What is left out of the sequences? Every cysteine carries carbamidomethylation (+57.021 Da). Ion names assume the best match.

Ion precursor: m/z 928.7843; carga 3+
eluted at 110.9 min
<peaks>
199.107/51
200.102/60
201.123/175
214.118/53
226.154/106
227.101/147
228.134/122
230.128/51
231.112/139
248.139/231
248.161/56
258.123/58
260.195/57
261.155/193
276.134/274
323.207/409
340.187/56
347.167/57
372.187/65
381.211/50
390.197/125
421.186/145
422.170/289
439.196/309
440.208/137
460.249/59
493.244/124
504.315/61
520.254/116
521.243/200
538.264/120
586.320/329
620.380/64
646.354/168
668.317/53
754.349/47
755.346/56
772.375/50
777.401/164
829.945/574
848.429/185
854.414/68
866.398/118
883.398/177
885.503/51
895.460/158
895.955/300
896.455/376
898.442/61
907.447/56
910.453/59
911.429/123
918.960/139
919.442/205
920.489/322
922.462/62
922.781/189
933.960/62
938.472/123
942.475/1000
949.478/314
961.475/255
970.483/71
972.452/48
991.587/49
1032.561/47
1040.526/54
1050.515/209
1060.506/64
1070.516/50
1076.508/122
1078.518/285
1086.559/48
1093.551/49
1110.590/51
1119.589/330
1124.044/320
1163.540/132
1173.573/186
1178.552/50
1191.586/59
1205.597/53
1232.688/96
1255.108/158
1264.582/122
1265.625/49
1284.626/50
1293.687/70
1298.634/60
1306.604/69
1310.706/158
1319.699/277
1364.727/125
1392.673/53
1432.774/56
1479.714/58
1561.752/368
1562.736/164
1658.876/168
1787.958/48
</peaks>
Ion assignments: internal EP-CO 199.107, internal SI 201.123, internal PK 226.154, internal EP 227.101, a2 248.139, b2-H2O 258.123, y2 261.155, b2 276.134, internal PPK 323.207, y3-H2O 372.187, y3 390.197, b3-H2O 421.186, b3-NH3 422.170, b3 439.196, b4-H2O 520.254, b4-NH3 521.243, b4 538.264, y5 586.320, internal PPKPSI 620.380, b5-NH3 668.317, b6-H2O 754.349, b6-NH3 755.346, b6 772.375, b7-H2O 883.398, parent-H2O(3+) 922.781, y17-NH3(2+) 933.960, y17(2+) 942.475, y8 961.475, y19(2+) 1050.515, y9 1076.508, y20(2+) 1124.044, y10 1163.540, y21(2+) 1173.573, b10-H2O 1205.597, y22(2+) 1255.108, y11 1264.582, parent(2+) 1392.673, y14 1561.752
Candidate sequences:
#1 QFYVFSEPPKPSITSN(+0.98)NFNPVENK (confidence 80%)
#2 QFYVFSEPPKPSITSNNFN(+0.98)PVENK (confidence 15%)
These differ only in where the modification sits.
From protein: Cell adhesion molecule CEACAM7 (CEACAM7, Q14002)
Taxon: Homo sapiens
Precursor neutral mass: 2783.331 Da

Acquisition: Sample origin: Homo sapiens. FFPE deparaffinized in xylene/ethanol; SDS/deoxycholate lysis, heat, modified FASP tryptic digestion, ethyl acetate surfactant removal; nanoLC C18 50 cm 180 min gradient, Q Exactive Plus positive mode, top-12 HCD, label-free. The sample: material: colon mucosal biopsy (sigmoid colon); clinical group: healthy; treatment: RNAlater; time: 0 min before stabilization; method: label-free nanoLC-MS/MS, Q Exactive Plus, positive HCD. Protease used: trypsin. Tandem mass spectra were obtained by HCD.